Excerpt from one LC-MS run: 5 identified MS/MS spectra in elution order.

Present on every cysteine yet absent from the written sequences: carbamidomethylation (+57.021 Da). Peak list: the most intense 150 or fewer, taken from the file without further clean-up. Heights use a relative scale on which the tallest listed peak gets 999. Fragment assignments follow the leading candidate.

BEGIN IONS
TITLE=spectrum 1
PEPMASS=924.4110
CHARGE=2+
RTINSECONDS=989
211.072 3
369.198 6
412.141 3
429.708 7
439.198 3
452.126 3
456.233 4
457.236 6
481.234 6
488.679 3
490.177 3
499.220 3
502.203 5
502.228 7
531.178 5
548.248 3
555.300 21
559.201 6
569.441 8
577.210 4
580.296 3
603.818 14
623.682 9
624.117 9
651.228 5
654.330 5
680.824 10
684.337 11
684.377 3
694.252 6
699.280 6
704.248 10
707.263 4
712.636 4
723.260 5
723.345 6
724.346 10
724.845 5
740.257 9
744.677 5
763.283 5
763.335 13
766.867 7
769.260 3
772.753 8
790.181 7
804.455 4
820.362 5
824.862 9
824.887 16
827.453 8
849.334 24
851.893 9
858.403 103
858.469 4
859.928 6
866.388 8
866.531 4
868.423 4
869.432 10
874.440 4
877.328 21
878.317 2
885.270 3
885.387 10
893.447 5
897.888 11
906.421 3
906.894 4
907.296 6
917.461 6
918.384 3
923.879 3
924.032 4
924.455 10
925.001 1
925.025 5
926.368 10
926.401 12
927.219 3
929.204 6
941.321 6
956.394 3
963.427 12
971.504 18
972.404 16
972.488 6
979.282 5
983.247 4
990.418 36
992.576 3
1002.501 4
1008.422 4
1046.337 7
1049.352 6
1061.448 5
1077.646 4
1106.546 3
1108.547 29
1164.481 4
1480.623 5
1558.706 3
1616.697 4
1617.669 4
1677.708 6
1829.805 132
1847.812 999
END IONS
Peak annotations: 369.198 y3; 429.708 y8++; 439.198 y4-NH3; 456.233 y4; 490.177 b5; 555.300 y5; 559.201 b6-H2O; 577.210 b6; 684.337 y6; 723.345 y13++; 849.334 a8; 858.403 y8; 877.328 b8; 971.504 y9; 972.404 b9-H2O; 990.418 b9; 1108.547 y10; 1164.481 b11; 1616.697 b15; 1847.812 parent
Top candidate: EASDSSYHISSEVSHGR (fairly confident, 90%)
Bond coverage: 11 of 16; From protein: Uncharacterized protein LOC109061071 isoform X1 (LOC109061071, A0A9Q9V2W4); Order not fixed by the main ion series: E1-D4, G16-R17

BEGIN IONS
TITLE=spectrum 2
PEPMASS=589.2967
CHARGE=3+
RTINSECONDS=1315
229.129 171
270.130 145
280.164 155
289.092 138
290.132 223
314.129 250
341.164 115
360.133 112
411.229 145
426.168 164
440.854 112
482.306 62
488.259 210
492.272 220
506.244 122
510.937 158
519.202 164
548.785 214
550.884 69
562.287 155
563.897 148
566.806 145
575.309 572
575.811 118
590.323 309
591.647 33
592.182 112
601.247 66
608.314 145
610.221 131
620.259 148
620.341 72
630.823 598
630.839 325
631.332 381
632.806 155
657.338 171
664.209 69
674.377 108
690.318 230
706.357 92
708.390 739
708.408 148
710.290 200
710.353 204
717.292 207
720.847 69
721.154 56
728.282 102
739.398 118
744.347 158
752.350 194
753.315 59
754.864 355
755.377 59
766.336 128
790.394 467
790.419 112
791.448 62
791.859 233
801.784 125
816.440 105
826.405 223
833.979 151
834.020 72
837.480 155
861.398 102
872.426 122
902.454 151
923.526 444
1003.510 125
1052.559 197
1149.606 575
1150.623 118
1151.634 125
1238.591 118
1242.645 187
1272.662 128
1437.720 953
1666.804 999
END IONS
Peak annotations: 360.133 ACQ internal; 411.229 y3; 562.287 PSIYT internal; 566.806 y10-NH3++; 575.309 y10++; 575.811 y10++ isotope; 630.823 y11-NH3++; 708.390 y6; 710.353 y12-H2O++; 754.864 y13++; 790.394 y14++; 923.526 y8; 1052.559 y9; 1149.606 y10; 1437.720 y12; 1666.804 y15
Top candidate: VSAACQPESKPSIYTK (confident, 99%)
Bond coverage: 9 of 15; Order not fixed by the main ion series: C5-Q6, S9-K10, P11-I13, Y14-K16

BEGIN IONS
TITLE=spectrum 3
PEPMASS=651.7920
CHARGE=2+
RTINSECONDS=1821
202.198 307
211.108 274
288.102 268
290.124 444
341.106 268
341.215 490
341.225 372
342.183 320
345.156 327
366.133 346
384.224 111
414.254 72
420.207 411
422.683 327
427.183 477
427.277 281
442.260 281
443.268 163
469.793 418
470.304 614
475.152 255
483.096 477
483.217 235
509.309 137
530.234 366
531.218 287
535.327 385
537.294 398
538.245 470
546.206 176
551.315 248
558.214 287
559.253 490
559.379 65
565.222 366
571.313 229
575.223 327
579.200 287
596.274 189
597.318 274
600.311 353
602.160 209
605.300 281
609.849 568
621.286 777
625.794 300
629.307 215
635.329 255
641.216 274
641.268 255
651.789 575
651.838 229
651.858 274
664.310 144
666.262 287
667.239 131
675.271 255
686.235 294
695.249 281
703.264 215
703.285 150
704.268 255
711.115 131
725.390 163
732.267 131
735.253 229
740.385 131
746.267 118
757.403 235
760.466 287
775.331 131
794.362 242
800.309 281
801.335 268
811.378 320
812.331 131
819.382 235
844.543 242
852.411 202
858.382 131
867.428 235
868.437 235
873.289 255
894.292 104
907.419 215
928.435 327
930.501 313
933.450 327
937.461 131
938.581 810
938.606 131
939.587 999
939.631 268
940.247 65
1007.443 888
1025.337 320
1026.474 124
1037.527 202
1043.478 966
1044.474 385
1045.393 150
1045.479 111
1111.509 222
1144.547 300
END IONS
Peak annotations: 341.215 y3; 442.260 y4; 443.268 y4 isotope; 546.206 b5; 571.313 y5; 651.789 parent++; 732.267 b6; 757.403 y6; 928.435 y8; 1043.478 y9; 1044.474 y9 isotope; 1045.479 y9 2nd isotope
Top candidate: CVDGNWETPPK (fairly confident, 90%)
Bond coverage: 6 of 10; Order not fixed by the main ion series: C1-V2, G4-N5, P9-K11

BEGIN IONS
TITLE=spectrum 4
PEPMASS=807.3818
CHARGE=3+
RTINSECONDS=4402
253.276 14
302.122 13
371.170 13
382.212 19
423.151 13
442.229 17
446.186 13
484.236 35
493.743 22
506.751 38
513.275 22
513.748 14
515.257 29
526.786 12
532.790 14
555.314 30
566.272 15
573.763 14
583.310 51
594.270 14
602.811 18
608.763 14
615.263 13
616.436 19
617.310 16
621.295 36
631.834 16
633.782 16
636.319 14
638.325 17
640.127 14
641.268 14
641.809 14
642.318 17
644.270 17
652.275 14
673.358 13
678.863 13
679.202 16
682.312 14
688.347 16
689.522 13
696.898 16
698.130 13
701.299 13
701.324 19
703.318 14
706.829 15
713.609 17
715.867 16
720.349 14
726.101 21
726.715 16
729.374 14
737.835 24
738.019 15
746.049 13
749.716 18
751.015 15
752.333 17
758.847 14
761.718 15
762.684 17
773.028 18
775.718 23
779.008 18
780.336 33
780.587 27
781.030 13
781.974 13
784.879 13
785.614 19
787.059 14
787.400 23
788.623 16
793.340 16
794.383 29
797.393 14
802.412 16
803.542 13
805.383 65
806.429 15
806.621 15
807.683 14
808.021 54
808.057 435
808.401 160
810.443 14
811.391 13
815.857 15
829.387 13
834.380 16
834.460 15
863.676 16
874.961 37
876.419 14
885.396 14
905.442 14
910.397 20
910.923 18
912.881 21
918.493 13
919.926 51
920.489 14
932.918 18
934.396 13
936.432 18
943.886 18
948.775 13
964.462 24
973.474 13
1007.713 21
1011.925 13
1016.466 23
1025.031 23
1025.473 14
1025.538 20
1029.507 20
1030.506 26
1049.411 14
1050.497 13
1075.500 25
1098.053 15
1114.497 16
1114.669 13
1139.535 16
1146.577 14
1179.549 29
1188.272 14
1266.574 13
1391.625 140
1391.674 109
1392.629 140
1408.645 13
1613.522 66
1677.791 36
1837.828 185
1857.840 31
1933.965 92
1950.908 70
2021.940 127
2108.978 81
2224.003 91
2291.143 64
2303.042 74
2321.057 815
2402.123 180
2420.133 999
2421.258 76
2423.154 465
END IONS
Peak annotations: 442.229 KTPD internal; 484.236 PDSAI internal; 515.257 b10++; 555.314 a6; 583.310 b6; 621.295 b12++; 642.318 y5; 644.270 PDSAIC internal; 701.299 b13++; 737.835 y12-H2O++; 805.383 y6; 910.397 y15-H2O++; 1029.507 b10; 1179.549 y9; 1391.625 y11; 1392.629 y11 isotope; 1677.791 y14; 1837.828 y15; 1950.908 y16; 2021.940 y17; 2108.978 y18; 2224.003 y19; 2303.042 y20-H2O; 2321.057 y20; 2420.133 parent
Top candidate: VPDSAICGKTPDCTLYNFFSK (confident, 99%)
Bond coverage: 12 of 20; Order not fixed by the main ion series: G8-T10, P11-D12, T14-L15, N17-K21

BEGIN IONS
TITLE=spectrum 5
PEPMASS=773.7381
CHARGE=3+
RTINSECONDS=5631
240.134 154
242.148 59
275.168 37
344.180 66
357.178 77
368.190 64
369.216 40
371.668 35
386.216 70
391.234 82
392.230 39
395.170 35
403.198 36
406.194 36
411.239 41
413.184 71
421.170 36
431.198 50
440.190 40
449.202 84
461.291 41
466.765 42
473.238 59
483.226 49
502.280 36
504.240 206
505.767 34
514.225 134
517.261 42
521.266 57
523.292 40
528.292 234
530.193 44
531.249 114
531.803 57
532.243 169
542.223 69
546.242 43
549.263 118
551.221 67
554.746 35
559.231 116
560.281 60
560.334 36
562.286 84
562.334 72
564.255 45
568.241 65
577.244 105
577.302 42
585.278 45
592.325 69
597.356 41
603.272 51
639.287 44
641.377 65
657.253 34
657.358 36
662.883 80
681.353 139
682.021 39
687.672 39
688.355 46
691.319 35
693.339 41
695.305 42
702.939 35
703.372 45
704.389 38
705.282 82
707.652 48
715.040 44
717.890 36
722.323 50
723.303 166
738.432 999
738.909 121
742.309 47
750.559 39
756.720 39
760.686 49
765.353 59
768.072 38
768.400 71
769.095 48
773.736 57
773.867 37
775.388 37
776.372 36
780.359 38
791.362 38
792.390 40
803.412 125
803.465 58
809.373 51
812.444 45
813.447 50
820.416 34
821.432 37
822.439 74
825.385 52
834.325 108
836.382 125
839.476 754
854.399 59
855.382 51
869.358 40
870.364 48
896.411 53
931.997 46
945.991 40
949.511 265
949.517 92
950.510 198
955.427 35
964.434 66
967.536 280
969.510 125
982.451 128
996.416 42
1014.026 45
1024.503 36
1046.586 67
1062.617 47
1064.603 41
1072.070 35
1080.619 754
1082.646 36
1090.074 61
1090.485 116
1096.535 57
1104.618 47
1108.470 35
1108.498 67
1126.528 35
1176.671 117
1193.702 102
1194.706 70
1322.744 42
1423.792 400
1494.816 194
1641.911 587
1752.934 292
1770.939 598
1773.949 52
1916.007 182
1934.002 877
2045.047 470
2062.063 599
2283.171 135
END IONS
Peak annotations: 240.134 b3-H2O; 242.148 LQ internal; 344.180 TEI internal; 368.190 b4-H2O; 391.234 y3; 411.239 y7-H2O++; 421.170 QYE internal; 449.202 EFAT internal; 521.266 a5; 528.292 y4; 531.249 b5-H2O; 531.803 y9-H2O++; 532.243 b5-NH3; 549.263 b5; 568.241 QYEF internal; 592.325 PIHLM internal; 597.356 y10++; 641.377 y5; 738.432 y6; 738.909 y13-H2O++; 773.736 parent+++; 812.444 y14-H2O++; 839.476 y7; 896.411 b8; 949.517 y8-H2O; 967.536 y8; 1062.617 y9-H2O; 1080.619 y9; 1108.498 b10-H2O; 1176.671 y10-NH3; 1193.702 y10; 1194.706 y10 isotope; 1322.744 y11; 1423.792 y12; 1494.816 y13; 1641.911 y14; 1752.934 y15-H2O; 1770.939 y15; 1934.002 y16; 2045.047 y17-NH3; 2062.063 y17
Top candidate: GSLQYEFATEILQTPIHLMK (confident, 99%)
Bond coverage: 15 of 19; Order not fixed by the main ion series: G1-L3, L18-K20

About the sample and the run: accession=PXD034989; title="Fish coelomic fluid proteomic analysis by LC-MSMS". Protein digestion was performed with trypsin. Acquired on timsTOF Pro.